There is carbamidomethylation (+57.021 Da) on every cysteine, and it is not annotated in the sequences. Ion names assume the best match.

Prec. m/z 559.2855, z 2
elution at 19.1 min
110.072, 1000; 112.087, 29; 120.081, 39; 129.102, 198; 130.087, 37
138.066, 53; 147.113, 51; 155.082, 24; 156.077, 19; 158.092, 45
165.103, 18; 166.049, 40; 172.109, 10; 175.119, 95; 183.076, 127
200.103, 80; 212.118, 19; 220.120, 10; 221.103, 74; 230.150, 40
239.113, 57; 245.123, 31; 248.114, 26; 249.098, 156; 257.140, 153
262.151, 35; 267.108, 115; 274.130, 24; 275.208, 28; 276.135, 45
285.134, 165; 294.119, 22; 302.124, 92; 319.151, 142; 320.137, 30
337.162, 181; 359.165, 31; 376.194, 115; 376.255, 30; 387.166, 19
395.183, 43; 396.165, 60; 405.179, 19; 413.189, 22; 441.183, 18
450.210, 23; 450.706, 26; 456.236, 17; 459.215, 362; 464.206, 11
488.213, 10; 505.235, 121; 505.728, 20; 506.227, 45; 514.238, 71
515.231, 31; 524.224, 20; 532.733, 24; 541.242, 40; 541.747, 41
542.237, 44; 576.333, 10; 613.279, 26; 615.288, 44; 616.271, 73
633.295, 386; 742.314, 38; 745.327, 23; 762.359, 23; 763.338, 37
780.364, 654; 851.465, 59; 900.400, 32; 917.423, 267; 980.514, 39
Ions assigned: 110.072 = immonium H; 120.081 = immonium F; 129.102 = y1-H2O+; 130.087 = y1-NH3+; 147.113 = y1+; 239.113 = a2+; 249.098 = b2-H2O+; 267.108 = b2+; 275.208 = y2+; 376.255 = y3+; 387.166 = internal-EFQ-H2O; 396.165 = b3-H2O+; 405.179 = internal-EFQ; 514.238 = a4+; 524.224 = b4-H2O+; 542.237 = b4+; 576.333 = y5+; 613.279 = b5+; 742.314 = b6+; 851.465 = y7+; 980.514 = y8+
Likeliest peptide: HEFQAETKK (almost certain, 99%)
Modified residues: none | Elemental formula: C49H76N14O16 | Monoisotopic mass: 1116.5564 Da | Share of listed intensity explained: 34% | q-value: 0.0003 | Observed mass: 1116.556 Da
Probably mixed in: AQHFQENSR (2+, m/z 558.76): 175.119 = y1+; 200.103 = b2+; 262.151 = y2+; 337.162 = b3+; 376.194 = y3+; 505.235 = y4+; 633.295 = y5+; 780.364 = y6+; 917.423 = y7+

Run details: This one is from Homo sapiens. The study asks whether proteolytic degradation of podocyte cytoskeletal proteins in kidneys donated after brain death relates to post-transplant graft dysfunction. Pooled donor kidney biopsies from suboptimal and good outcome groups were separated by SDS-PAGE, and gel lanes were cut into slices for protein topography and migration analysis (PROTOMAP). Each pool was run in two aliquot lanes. Recorded for this sample: run type: fraction series; material: kidney cortex biopsy, pooled; fraction: gel slice 10. Enzyme used for proteolysis: trypsin. Data acquired on Q Exactive HF.